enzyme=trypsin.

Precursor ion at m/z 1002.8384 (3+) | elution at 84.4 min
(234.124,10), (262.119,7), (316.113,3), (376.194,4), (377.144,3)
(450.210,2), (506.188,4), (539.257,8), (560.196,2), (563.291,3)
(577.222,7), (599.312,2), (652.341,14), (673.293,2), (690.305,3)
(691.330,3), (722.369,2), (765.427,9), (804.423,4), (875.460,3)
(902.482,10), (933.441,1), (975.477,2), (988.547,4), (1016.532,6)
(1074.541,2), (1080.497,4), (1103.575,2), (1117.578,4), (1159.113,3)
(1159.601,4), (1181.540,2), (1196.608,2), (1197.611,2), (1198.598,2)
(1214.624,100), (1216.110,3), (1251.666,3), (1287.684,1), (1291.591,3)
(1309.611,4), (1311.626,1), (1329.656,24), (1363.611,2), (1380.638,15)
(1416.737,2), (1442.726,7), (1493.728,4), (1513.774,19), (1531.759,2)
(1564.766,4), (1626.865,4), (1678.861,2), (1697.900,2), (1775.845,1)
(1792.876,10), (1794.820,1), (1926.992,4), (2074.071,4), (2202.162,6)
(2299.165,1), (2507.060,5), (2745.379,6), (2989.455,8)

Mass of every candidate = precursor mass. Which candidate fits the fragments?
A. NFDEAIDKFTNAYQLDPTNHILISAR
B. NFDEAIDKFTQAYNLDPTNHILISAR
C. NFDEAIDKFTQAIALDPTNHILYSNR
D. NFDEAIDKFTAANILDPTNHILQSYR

NFDEAIDKFTQAIALDPTNHILYSNR, option C.

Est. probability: 99%
Interpreted peaks:
- a2, 234.124
- b2, 262.119
- int. DEA, 316.113
- y3, 376.194
- b3, 377.144
- int. PTNH, 450.210
- b4, 506.188
- y4, 539.257
- b5-NH3, 560.196
- int. PTNHI, 563.291
- b5, 577.222
- y10-NH3 2+, 599.312
- y5, 652.341
- b6, 690.305
- y6, 765.427
- y7, 902.482
- b8, 933.441
- y8, 1016.532
- b9, 1080.497
- y9, 1117.578
- y20 2+, 1159.113
- b10, 1181.540
- y10-H2O, 1196.608
- y10-NH3, 1197.611
- y10, 1214.624
- b11-H2O, 1291.591
- b11, 1309.611
- y11-H2O, 1311.626
- y11, 1329.656
- b12-NH3, 1363.611
- b12, 1380.638
- y12, 1442.726
- b13, 1493.728
- y13, 1513.774
- b14, 1564.766
- y14, 1626.865
- y15, 1697.900
- b16-NH3, 1775.845
- b16, 1792.876
- y17, 1926.992
- y18, 2074.071
- y19, 2202.162
- y20-H2O, 2299.165
- y24, 2745.379